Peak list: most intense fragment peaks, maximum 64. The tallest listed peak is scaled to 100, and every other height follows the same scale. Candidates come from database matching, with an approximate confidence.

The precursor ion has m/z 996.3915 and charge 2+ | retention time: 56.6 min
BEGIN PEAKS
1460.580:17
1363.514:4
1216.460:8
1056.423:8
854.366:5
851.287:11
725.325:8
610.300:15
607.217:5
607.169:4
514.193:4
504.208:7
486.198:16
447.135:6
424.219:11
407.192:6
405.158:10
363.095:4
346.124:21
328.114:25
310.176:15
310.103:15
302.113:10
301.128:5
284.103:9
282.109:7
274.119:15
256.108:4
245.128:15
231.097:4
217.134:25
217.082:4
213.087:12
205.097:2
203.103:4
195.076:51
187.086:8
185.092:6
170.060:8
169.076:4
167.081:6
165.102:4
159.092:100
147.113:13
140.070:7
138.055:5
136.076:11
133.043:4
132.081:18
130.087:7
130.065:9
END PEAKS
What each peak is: 147.113 (y1), 310.176 (y2), 424.219 (y3), 610.300 (y4), 725.325 (y5), 854.366 (y6), 1056.423 (y8), 1216.460 (y9), 1363.514 (y10), 1460.580 (y11), 231.097 (b2), 346.124 (b3), 130.087 (y1-NH3), 407.192 (y3-NH3), 213.087 (b2-H2O), 328.114 (b3-H2O), 514.193 (b4-H2O), 203.103 (a2), 217.082 (internal-TD), 217.134 (internal-PF-CO), 245.128 (internal-PF), 274.119 (internal-DW-CO), 301.128 (internal-WN), 302.113 (internal-DW), 363.095 (internal-C[+57.0215]SD), 405.158 (internal-PFC[+57.0215]), 447.135 (internal-SDED), 607.217 (internal-PFC[+57.0215]SD), 133.043 (imm. C(cam)), 136.076 (imm. Y), 159.092 (imm. W)
Leading candidate: ETDWPFC[+57.0215]SDEDWNYK
Reliability: 99%
Next best: none
PTMs: carbamidomethylation on C7; Precursor mass error: +0.2 ppm; Share of listed intensity explained: 66%; Cleavages seen: 12 of 14; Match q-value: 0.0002; From protein: Fibrinogen alpha chain (FGA, A0A3Q2HTG2); Position in protein: 46-60; Protein's organism: Equus caballus; Precursor neutral mass: 1990.768 Da

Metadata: The sample originates from Equus caballus. Sample details: material: synovial fluid; health: osteoarthritis; extract: ProteoMiner low-abundance protein enrichment, on-bead tryptic digest. Cleaved with trypsin. Measurements were performed with Q Exactive as the instrument.